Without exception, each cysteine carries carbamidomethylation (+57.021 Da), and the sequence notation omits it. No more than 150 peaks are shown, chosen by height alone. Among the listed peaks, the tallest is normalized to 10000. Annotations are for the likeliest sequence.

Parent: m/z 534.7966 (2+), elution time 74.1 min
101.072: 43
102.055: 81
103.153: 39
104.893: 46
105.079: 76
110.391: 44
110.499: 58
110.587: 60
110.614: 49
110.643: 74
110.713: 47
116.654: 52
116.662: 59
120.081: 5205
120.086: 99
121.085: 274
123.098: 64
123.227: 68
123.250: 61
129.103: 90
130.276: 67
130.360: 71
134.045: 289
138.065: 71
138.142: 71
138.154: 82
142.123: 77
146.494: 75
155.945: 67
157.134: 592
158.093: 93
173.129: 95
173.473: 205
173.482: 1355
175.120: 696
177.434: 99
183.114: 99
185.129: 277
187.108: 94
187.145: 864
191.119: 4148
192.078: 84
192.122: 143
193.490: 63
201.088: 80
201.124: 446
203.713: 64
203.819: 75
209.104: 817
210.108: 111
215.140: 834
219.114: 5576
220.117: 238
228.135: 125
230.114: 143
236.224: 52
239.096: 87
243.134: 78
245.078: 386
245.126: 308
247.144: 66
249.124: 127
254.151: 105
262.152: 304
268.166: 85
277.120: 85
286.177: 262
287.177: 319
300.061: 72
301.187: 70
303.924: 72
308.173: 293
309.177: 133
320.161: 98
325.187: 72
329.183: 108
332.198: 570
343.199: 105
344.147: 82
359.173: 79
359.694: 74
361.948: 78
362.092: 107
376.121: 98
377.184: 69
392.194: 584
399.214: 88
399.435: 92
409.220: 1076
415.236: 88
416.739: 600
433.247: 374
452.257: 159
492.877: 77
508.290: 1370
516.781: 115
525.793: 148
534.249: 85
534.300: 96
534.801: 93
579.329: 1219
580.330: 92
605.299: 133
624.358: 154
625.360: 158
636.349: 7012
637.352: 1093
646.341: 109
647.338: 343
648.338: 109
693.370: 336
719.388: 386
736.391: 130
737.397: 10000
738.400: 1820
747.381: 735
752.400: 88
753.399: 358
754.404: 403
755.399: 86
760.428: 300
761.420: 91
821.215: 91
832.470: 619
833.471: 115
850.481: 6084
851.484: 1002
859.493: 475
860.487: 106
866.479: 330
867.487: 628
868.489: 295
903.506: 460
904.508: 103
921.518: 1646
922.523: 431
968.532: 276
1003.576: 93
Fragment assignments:
175.12 → y1
262.15 → y2
409.22 → y3
508.29 → y4
579.33 → y5
636.35 → y6
737.40 → y7
850.48 → y8
921.52 → y9
219.11 → b2
332.20 → b3
433.25 → b4
158.09 → y1-NH3
245.13 → y2-NH3
392.19 → y3-NH3
719.39 → y7-H2O
832.47 → y8-H2O
416.74 → y8-H2O++
903.51 → y9-H2O
452.26 → y9-H2O++
415.24 → b4-H2O
191.12 → a2
525.79 → precursor-H2O++
534.80 → precursor++
157.13 → internal AL-CO
185.13 → internal AL
187.15 → internal LT-CO
215.14 → internal LT
228.14 → internal GAV
230.11 → internal TGA
247.14 → internal VF
268.17 → internal ALT-H2O
286.18 → internal ALT
329.18 → internal TGAV
343.20 → internal ALTG
120.08 → imm(F)
121.09 → imm(F) iso1
192.12 → a2 iso1
220.12 → b2 iso1
580.33 → y5 iso1
637.35 → y6 iso1
738.40 → y7 iso1
833.47 → y8-H2O iso1
851.48 → y8 iso1
904.51 → y9-H2O iso1
922.52 → y9 iso1
Hits:
1. FALTGAVFSR [99%]
Molecular formula: C50H77N13O13
Monoisotopic mass: 1067.5764 Da
Error: +2.1 ppm
Source protein: L-glutamate gamma-semialdehyde dehydrogenase (putA, Q725V6)
Species: Nitratidesulfovibrio vulgaris

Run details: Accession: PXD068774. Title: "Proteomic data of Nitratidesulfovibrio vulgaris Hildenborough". The origin of the sample is Nitratidesulfovibrio vulgaris str. Hildenborough. The sample: strain: Hildenborough DSM 644; material: whole cell pellet; treatment: no sulfamethoxazole; dose: 0 µM; medium: hydrogen, acetate, sulfate; time: day 31, late stationary phase; extract: tryptic digest of crude extract. Digestion protease: trypsin. Tandem mass spectra were obtained on Orbitrap Fusion by means of HCD fragmentation.